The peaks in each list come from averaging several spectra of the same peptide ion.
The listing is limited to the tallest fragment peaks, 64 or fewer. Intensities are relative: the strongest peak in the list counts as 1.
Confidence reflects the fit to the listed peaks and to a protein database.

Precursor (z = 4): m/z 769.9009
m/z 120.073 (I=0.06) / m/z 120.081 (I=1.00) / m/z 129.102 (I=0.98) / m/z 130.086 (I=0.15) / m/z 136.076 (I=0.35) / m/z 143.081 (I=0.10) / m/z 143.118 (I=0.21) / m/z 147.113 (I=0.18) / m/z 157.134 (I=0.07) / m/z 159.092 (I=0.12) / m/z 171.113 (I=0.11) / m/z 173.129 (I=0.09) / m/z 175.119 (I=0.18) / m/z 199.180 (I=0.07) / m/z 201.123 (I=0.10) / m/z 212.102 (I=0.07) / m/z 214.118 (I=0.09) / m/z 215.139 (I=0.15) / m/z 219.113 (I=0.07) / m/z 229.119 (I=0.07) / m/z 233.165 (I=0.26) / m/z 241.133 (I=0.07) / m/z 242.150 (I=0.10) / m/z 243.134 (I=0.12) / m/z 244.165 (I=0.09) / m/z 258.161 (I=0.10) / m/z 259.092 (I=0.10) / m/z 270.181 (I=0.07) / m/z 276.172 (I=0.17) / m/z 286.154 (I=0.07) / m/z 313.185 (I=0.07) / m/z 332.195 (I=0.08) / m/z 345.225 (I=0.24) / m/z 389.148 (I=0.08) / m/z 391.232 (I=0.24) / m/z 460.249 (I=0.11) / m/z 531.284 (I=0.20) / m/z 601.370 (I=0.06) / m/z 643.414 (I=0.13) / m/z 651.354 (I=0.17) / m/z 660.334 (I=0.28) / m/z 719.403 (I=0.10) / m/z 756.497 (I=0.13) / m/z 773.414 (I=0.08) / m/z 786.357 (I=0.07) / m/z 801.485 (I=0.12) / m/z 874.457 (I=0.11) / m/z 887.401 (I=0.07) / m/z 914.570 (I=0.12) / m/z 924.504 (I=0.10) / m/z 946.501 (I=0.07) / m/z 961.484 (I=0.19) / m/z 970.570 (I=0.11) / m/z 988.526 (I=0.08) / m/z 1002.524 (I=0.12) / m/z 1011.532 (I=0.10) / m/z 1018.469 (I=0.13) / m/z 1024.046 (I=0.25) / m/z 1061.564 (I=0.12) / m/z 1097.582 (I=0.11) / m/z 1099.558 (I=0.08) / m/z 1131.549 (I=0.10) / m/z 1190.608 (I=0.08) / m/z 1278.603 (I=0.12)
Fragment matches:
* 120.08 = immonium F
* 129.10 = y1-H2O
* 136.08 = immonium Y
* 391.23 = y3
* 147.11 = y1
* 651.35 = y5
* 276.17 = b2
* 130.09 = y1-NH3
* 1018.47 = y8
* 801.49 = b7
* 914.57 = b8
* 1278.60 = y10
* 1131.55 = y9
* 258.16 = b2-H2O
* 719.40 = b13²⁺
Sequence: FKLDALLIHSGELFN(deam)VFLDDHPYPFK
Match confidence: fairly high
Modified residues: deamidation on N15
Formula: C149H214N32O39
Monoisotopic mass: 3075.5746 Da
Source protein: Xaa-Pro dipeptidase (pepQ, P21165)
Position in protein: 26-51
Taxon: Escherichia coli

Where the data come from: The material is from Escherichia coli. Acquired with HCD fragmentation.